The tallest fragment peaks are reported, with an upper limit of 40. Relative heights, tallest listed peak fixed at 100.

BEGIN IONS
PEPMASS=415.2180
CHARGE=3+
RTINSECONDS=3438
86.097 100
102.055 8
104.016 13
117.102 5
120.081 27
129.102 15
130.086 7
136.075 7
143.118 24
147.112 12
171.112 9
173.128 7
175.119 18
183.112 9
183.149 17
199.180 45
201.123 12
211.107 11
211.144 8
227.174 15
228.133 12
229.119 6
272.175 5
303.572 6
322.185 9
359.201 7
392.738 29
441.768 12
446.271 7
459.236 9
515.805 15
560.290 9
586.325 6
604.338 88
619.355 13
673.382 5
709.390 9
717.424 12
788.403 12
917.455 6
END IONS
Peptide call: VQVEDLTHFR, 0.99
Modified residues: none | Chemical formula: C55H86N16O17 | Calculated mass: 1242.6357 Da | Backbone bonds with an ion: 7 of 9 | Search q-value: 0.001 | Protein: 5-cytosine rRNA methyltransferase NSUN4 (NSUN4, Q0V8R7) | Location: 336-345 | Taxon: Bos taurus | Measured neutral mass: 1242.632 Da | Order not fixed by the main ion series: V1-Q2, T7-H8
Explained peaks: y1 +R (175.12); y2 +F (322.19); y4 +TH (560.29); y5 +L (673.38); y6 +D (788.40); y7 +E (917.46); y7++ (459.24); b2 +VQ (228.13); b2-NH3 (211.11); immonium L/I (86.10); immonium E (102.06); immonium F (120.08)

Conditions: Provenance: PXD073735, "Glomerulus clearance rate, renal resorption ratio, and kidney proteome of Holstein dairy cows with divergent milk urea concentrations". The sample analysed here came from Bos taurus. The sample: strain: German Holstein; material: kidney cortex and medulla; medium: total mixed ration, 15% crude protein. The proteins were cleaved with trypsin. The measurements were made on Q Exactive HF.